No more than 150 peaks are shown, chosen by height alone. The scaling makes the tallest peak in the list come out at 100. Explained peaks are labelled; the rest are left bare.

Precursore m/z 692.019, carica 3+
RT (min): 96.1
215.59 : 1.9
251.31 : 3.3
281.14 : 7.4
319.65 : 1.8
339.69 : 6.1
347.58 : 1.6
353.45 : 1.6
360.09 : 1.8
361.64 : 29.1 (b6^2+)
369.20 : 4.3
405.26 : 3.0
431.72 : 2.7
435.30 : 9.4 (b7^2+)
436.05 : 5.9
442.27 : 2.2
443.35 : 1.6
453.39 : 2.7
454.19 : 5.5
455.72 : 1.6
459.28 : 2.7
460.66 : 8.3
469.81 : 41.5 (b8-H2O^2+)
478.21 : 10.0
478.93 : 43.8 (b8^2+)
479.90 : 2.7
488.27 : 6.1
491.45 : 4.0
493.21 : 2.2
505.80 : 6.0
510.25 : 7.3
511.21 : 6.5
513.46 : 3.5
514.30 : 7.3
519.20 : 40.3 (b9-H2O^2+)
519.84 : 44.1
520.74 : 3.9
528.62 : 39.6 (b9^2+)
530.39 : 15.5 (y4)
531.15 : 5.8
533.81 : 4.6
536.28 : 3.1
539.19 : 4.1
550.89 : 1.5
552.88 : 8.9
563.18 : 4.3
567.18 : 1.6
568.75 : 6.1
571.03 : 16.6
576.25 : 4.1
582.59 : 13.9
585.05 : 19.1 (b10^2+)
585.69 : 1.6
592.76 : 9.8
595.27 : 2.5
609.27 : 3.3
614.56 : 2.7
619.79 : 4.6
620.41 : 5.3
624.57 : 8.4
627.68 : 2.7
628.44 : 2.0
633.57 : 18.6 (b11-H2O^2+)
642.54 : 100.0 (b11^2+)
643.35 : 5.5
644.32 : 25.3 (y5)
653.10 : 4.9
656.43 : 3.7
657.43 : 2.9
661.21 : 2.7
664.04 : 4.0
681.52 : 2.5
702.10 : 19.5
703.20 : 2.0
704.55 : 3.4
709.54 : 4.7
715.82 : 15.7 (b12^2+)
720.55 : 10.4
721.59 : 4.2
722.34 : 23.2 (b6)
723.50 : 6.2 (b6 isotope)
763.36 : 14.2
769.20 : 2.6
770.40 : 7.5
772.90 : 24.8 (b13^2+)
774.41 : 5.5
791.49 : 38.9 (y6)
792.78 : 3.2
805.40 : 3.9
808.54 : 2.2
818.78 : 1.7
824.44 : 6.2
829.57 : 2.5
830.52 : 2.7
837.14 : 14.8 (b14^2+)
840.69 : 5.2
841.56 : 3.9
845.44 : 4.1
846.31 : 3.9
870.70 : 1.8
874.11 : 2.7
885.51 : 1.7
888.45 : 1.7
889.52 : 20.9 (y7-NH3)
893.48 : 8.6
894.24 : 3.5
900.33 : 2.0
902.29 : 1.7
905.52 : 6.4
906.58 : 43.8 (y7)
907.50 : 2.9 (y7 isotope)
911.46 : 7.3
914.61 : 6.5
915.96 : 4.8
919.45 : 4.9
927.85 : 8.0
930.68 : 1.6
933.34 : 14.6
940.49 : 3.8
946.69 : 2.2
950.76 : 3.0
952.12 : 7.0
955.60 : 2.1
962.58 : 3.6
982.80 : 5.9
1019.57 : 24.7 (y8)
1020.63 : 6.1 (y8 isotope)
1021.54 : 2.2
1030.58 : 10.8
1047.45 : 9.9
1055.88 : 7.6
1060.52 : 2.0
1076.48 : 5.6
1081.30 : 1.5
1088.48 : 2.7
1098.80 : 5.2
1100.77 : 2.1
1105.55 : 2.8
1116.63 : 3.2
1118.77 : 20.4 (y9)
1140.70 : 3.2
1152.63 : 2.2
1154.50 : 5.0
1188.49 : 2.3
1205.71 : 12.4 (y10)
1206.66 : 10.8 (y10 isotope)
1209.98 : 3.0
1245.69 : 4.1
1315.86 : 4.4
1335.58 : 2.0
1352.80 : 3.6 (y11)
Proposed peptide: LRAEDHFSVIDFNQNIR 0.99
Modifications: none
Chemical formula: C91H140N28O28
Theoretical neutral mass: 2073.0392 Da
Matched intensity: 51%
Cleavages seen: 9 of 16
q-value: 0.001
Protein match: Inter-alpha-trypsin inhibitor heavy chain H2 (ITIH2, P19823)
Position in protein: 340-356
Cleavage: one end was not made by the enzyme
Residues whose order the peaks leave open: L1-H6, N15-R17

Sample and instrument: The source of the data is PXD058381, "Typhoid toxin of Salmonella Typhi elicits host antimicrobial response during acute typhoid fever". The biological source of the sample is Homo sapiens. Proteolysis was carried out with trypsin. Acquisition details: instrument LTQ Orbitrap Elite, fragmentation CID. Fragment masses are of low resolution, good to about 0.5 m/z.